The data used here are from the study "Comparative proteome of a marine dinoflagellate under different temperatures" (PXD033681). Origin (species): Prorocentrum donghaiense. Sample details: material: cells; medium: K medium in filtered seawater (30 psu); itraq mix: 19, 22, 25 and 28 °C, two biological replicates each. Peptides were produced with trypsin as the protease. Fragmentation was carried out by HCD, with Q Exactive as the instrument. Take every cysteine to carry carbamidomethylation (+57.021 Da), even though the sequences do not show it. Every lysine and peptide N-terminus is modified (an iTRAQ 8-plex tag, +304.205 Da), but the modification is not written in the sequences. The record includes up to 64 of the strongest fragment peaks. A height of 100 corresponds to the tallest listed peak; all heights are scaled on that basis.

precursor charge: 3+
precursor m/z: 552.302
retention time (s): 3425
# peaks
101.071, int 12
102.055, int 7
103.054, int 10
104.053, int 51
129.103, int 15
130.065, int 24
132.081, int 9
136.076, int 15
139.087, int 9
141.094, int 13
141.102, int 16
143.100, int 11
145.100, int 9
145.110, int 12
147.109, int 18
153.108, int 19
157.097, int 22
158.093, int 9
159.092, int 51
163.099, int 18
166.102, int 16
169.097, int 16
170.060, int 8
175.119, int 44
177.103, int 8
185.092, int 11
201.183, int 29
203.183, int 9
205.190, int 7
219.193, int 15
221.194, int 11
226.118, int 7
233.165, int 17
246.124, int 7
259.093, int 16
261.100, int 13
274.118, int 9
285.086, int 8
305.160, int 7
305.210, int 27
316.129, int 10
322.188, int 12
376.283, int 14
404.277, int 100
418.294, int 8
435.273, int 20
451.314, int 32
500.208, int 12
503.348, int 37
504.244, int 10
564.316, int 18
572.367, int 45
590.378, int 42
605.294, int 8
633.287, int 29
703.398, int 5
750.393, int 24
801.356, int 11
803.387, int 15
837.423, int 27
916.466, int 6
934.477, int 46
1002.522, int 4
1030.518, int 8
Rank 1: VVSMPSWELFR, probability 99%
Modified residues: only the fixed ones
Elemental formula: C70[13C]7H119N18[15N]O19S
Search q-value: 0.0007
Measured neutral mass: 1653.884 Da
Order taken from the database: none
Marked peaks: b1 at 404.277, immonium W at 159.092, immonium M at 104.053, y7 at 934.477, b3-H2O at 572.367, y1 at 175.119, b3 at 590.378, b2 at 503.348, tag ion at 305.210, y6 at 837.423, y5 at 750.393, internal PS-CO at 157.097, y3 at 435.273, y4 at 564.316, a1 at 376.283, y2 at 322.188, internal PS at 185.092, internal WE at 316.129, internal SW at 274.118, y1-NH3 at 158.093, y2-NH3 at 305.160, immonium E at 102.055, internal SW-CO at 246.124, y7-H2O at 916.466